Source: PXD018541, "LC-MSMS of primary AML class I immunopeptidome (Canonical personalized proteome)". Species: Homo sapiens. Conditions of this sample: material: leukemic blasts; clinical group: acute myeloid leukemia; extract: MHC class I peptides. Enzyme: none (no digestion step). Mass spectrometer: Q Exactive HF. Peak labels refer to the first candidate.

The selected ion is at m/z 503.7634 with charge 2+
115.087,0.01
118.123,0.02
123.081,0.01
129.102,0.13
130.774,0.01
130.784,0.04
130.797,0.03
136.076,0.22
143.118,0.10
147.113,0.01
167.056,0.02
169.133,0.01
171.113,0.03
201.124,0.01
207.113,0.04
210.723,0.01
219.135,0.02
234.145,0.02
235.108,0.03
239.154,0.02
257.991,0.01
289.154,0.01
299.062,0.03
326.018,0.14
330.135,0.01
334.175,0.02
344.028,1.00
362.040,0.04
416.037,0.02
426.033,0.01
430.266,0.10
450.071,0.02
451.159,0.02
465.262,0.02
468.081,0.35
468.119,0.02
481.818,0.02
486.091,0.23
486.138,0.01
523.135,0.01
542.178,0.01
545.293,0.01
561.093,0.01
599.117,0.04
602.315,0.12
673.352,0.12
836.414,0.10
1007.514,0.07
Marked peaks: y1-H2O+ 129.102; immonium Y 136.076; a2+ 143.118; y1+ 147.113; b2+ 171.113; y2+ 234.145; b3+ 334.175; y4+ 430.266; y5+ 545.293; y6+ 602.315; y7+ 673.352; y8+ 836.414
Ranked matches:
1. GLYAGDPVSK | 99%
Mods: none
Bond coverage: 7 of 9
Source protein: RNA pseudouridylate synthase domain-containing protein 1 (RPUSD1, Q9UJJ7)
Residues: 154-163